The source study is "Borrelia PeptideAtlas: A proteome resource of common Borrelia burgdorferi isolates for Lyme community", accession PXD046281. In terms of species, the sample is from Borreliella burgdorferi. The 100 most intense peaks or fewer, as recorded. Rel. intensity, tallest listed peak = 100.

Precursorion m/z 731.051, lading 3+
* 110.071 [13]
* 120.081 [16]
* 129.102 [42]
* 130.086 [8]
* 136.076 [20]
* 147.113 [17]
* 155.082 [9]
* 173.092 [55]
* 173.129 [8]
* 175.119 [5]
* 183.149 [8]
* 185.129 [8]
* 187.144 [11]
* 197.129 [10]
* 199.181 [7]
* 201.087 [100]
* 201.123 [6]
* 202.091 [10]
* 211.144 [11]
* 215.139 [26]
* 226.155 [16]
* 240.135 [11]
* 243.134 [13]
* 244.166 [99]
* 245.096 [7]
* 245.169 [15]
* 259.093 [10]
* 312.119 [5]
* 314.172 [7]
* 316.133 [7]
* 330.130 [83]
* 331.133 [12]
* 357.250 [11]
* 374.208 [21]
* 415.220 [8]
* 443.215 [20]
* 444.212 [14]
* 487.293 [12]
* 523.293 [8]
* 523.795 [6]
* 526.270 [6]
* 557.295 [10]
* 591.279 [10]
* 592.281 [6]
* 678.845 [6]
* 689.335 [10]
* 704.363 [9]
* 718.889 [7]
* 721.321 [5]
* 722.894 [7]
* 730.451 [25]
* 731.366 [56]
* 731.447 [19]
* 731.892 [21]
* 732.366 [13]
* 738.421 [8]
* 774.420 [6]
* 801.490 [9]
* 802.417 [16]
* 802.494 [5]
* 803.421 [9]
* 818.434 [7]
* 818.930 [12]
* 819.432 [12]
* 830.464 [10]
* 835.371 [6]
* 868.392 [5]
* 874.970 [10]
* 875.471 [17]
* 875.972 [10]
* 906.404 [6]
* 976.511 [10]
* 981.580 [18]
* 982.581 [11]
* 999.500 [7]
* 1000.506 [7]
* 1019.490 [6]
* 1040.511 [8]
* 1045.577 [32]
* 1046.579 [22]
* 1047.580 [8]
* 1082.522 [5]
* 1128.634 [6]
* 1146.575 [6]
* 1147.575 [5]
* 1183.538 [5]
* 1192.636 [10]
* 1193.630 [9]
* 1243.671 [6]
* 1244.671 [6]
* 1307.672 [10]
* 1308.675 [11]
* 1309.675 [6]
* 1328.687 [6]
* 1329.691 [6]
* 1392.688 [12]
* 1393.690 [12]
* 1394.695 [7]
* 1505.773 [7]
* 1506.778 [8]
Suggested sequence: AEEIIAEKDFPM(ox)APLYIPK
Confidence: 0.99
PTMs: oxidation on M12
Chemical formula: C102H159N21O30S
Intensity explained: 69%
Residues the ladder does not order: A1-E2, A6-K8, P11-M12, A13-Y16
Peak annotations:
120.081: imm(F)
129.102: y1-H2O
130.086: y1-NH3
136.076: imm(Y)
147.113: y1
173.092: a2
183.149: internal PL-CO
185.129: internal IA
201.087: b2
202.091: b2 M+1
211.144: internal PL
215.139: internal EI-CO
226.155: y2-H2O
243.134: internal EI
244.166: y2
245.096: internal PM(ox)
245.169: y2 M+1
259.093: internal EE
312.119: b3-H2O
314.172: internal IAE
316.133: internal PM(ox)A
330.130: b3
331.133: b3 M+1
357.250: y3
374.208: internal PLY
415.220: a4
443.215: b4
444.212: internal AEKD
487.293: internal PLYI
523.293: y9++
523.795: y9++ M+1
526.270: internal PM(ox)APL
689.335: internal PM(ox)APLY
801.490: y7
802.494: y7 M+1
818.434: y14++
818.930: y14++ M+1
819.432: y14++ M+2
874.970: y15++
875.471: y15++ M+1
875.972: y15++ M+2
981.580: y9-CH4SO
982.581: y9-CH4SO M+1
999.500: b9
1000.506: b9 M+1
1045.577: y9
1046.579: y9 M+1
1047.580: y9 M+2
1128.634: y10-CH4SO
1146.575: b10
1147.575: b10 M+1
1192.636: y10
1193.630: y10 M+1
1243.671: y11-CH4SO
1244.671: y11-CH4SO M+1
1307.672: y11
1308.675: y11 M+1
1309.675: y11 M+2